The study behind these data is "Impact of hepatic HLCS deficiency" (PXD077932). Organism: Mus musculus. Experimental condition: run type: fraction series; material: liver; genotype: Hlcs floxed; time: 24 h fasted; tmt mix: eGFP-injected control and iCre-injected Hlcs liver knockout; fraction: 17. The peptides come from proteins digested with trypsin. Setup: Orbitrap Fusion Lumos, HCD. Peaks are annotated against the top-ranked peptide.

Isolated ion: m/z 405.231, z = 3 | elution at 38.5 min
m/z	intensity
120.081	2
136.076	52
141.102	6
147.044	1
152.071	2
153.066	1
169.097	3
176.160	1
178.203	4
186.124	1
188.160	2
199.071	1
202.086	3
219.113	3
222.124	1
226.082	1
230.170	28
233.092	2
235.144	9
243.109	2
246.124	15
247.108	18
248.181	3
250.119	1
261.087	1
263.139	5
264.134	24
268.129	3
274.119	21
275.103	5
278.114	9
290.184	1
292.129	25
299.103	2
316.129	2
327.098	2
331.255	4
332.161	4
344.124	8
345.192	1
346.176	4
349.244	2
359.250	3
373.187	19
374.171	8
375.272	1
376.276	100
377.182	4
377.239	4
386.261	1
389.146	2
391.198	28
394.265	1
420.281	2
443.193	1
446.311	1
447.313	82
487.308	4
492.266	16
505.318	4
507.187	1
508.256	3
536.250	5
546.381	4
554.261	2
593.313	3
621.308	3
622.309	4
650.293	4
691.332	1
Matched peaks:
mz,ion
376.276,y1 +K(tmt)
447.313,y2 +A
546.381,y3 +V
292.129,b2 +QY
391.198,b3 +V
554.261,b4 +Y
359.250,y1-NH3
274.119,b2-H2O
275.103,b2-NH3
373.187,b3-H2O
374.171,b3-NH3
536.250,b4-H2O
650.293,b5-H2O
264.134,a2
235.144,int. YV-CO
250.119,int. YN-CO
263.139,int. YV
278.114,int. YN
377.182,int. VYN
136.076,imm(Y)
230.170,cleaved tag
Leading candidate: QYVYNVAK(tmt) (confidence 99%)
Formula: C54[13C]4H89N12[15N]O15; Calculated mass: 1212.6706 Da; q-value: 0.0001; Protein match: Isovaleryl-CoA dehydrogenase, mitochondrial (Ivd, Q9JHI5); Observed mass: 1212.671 Da; Order not shown by the fragments: Q1-Y2